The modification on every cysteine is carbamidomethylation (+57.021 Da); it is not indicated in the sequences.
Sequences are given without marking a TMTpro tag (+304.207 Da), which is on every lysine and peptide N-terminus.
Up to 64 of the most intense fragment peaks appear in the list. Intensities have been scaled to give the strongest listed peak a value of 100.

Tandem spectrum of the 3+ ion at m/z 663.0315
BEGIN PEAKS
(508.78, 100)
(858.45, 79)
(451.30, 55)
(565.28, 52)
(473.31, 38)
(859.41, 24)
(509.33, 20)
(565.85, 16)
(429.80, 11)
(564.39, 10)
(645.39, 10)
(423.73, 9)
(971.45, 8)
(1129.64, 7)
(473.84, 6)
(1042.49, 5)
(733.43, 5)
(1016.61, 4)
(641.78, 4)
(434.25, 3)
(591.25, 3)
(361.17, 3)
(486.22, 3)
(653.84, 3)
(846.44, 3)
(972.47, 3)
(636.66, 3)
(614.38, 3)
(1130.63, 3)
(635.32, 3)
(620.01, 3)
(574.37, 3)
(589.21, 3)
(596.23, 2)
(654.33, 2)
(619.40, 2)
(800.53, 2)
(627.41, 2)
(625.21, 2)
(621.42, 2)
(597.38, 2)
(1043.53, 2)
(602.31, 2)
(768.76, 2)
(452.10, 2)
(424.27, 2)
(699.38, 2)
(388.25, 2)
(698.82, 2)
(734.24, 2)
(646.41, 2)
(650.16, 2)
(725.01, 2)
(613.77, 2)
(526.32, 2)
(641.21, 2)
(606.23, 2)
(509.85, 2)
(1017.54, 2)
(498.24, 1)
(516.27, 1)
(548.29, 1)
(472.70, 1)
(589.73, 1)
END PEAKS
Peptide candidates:
#1 TPTEIVALPVADDWR (99%)
Mods: only the fixed ones
Calculated mass: 1986.0747 Da
Precursor mass error: -1.0 ppm
Bond coverage: 7 of 14
Protein match: Uncharacterized protein (KY5_4892c, A0A291QDM4)
Protein positions: 344-358
Protein's organism: Streptomyces formicae
Order taken from the database: T1-E4, P9-A11, W14-R15
Interpreted peaks: 361.17 y2; 423.73 b5 2+; 429.80 y7 2+; 473.31 b6 2+; 508.78 b7 2+; 565.28 b8 2+; 591.25 y4; 654.33 b10-H2O 2+; 733.43 b4; 734.24 b4 13C; 846.44 b5; 858.45 y7; 859.41 y7 13C; 971.45 y8; 972.47 y8 13C; 1016.61 b7; 1017.54 b7 13C; 1042.49 y9; 1043.53 y9 13C; 1129.64 b8; 1130.63 b8 13C

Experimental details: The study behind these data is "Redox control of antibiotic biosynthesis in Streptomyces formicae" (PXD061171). Sample origin: Streptomyces formicae. Biomass from SFM agar (5 days, cellophane) lysed in SDS, chloroform/methanol precipitation, trypsin digestion in SDC, TMT16plex labelling, pooled, high-pH reversed-phase fractionation, LC-MS/MS on Orbitrap Eclipse. The sample: material: whole-cell biomass; medium: SFM agar; time: 5 days growth. Proteins were cut into peptides with trypsin. The measurements used Orbitrap Eclipse as the mass spectrometer and CID for fragmentation. Fragment m/z values are accurate only to about 0.5.